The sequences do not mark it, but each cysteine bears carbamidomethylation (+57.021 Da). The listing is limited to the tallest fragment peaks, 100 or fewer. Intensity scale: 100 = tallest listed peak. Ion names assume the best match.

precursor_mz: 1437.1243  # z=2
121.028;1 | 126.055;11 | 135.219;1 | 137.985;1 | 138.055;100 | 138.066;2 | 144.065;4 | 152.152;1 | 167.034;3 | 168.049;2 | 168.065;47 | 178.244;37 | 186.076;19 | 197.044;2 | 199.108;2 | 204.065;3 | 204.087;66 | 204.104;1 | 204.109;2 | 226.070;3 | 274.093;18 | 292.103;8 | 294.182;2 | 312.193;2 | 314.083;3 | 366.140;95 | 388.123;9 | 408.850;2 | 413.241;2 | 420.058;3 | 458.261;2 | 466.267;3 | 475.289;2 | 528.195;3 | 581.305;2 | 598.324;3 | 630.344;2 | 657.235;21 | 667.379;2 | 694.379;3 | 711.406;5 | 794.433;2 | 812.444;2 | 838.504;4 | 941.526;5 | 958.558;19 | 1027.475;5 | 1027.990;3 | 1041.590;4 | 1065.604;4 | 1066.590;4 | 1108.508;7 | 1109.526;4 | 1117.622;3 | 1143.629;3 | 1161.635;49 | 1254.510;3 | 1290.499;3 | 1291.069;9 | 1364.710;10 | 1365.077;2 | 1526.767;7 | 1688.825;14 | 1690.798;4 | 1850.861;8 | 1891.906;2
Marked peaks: 475.289 [y4]; 199.108 [b2]; 312.193 [b3]; 413.241 [b4]; 598.324 [b6]; 711.406 [b7]; 458.261 [y4-NH3]; 630.344 [y6-NH3]; 294.182 [b3-H2O]; 466.267 [b5-H2O]; 694.379 [b7-NH3]; 138.055 [HexNAc fragment]; 144.065 [HexNAc fragment]; 168.065 [HexNAc-2H2O]; 186.076 [HexNAc-H2O]; 204.087 [HexNAc]; 274.093 [NeuAc-H2O]; 292.103 [NeuAc]; 366.140 [HexHexNAc]; 528.195 [Hex2HexNAc]; 657.235 [HexHexNAcNeuAc]; 958.558 [Y0]; 1161.635 [Y1]; 1364.710 [Y2]; 1526.767 [Y3]; 1688.825 [Y4]
Peptide matches:
* TPLTAN(+1913.68)ITK picked at isotope +1 | fairly high, 90%
Calculated monoisotopic mass: 2871.2265 Da; Share of listed intensity explained: 75%; Backbone bonds with an ion: 6 of 8; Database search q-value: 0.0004

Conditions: The sample originates from Homo sapiens. Conditions of this sample: material: blood plasma, purified IgG; clinical group: prostate carcinoma; extract: HILIC N-glycopeptide enrichment. Digestion: trypsin. Measured on Orbitrap Fusion Lumos (HCD).